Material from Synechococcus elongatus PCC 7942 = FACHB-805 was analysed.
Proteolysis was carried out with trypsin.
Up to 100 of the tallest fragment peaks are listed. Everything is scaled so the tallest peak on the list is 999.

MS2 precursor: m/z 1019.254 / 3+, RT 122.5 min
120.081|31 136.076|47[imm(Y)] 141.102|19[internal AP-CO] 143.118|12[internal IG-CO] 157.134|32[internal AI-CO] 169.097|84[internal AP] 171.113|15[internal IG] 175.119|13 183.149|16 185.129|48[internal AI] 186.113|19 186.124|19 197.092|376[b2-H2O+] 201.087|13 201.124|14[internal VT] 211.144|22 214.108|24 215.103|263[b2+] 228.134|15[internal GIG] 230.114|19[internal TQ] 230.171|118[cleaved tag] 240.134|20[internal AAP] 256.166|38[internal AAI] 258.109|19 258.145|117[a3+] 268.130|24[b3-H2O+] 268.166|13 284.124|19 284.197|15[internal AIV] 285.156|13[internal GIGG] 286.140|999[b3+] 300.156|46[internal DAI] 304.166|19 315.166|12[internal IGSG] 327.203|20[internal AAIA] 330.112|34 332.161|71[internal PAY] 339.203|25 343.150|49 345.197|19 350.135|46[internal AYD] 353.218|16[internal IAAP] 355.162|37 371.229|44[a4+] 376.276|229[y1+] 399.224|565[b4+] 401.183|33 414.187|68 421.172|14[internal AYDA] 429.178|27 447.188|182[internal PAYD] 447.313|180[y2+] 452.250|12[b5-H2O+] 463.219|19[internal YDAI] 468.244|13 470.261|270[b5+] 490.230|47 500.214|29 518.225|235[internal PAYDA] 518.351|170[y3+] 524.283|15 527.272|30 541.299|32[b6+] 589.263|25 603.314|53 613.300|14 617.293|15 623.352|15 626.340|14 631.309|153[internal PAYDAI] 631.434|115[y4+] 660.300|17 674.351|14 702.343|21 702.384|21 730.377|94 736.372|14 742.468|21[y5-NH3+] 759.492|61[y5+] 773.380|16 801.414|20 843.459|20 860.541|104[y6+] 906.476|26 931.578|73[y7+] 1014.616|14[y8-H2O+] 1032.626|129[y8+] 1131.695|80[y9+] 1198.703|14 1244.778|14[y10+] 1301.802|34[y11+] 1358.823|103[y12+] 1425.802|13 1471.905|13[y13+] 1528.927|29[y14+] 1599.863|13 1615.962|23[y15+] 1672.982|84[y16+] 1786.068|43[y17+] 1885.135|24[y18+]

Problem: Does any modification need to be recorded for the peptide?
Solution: Yes. To be listed: acetylation on the N-terminus and a TMT 6/10/11-plex tag on K30.

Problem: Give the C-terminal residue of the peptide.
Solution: Lysine, K.

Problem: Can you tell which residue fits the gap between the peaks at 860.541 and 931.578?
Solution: The spacing of 71.037 matches alanine (A), whose residue mass is 71.037.

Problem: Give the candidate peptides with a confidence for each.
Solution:
  [Acetyl]-TAAIAAPAYDAIVIGSGIGGLVTATQLAAK[TMT6plex] [very high]